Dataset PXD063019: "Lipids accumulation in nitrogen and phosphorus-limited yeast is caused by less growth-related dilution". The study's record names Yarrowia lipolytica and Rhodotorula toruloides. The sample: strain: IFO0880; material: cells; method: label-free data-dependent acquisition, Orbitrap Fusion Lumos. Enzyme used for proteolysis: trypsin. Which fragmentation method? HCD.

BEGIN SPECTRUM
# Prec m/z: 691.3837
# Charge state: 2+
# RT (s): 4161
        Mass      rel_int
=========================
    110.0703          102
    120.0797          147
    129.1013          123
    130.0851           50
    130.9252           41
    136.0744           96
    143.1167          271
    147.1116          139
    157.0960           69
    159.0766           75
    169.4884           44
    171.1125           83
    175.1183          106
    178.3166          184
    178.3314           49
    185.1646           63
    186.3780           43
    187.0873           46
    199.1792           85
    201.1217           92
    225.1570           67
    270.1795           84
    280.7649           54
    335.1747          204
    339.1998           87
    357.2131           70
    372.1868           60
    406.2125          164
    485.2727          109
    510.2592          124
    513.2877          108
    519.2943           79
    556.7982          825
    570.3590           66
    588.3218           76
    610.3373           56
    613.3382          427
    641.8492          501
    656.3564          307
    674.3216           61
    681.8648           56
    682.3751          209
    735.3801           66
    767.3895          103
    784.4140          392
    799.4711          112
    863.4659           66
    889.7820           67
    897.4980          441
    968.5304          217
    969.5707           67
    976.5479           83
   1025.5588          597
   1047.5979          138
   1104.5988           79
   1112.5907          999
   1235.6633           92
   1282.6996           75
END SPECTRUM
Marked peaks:
110.0703,Imm-H
129.1013,a(2)
130.0851,y(1)-17
143.1167,internal-GI-28
147.1116,y(1)
157.0960,b(2)
171.1125,internal-GI
201.1217,internal-IS
270.1795,b(3)
335.1747,y(3)
339.1998,b(4)-18
357.2131,b(4)
406.2125,y(4)
485.2727,b(6)
513.2877,y(10)^2
519.2943,y(5)
556.7982,y(11)^2
613.3382,y(12)^2
641.8492,y(13)^2
656.3564,y(6)
682.3751,prec-18^2
767.3895,y(7)-17
784.4140,y(7)
863.4659,b(9)
897.4980,y(8)
968.5304,y(9)
976.5479,b(10)
1025.5588,y(10)
1047.5979,b(11)
1104.5988,b(12)
1112.5907,y(11)
1235.6633,b(13)
1282.6996,y(13)
Candidate: VGISGAIQHLAGMK
Estimated probability: 99%
Chemical formula: C60H104N18O17S; Precursor error: -1.4 ppm; Matched intensity: 79%; Residues whose order the peaks leave open: none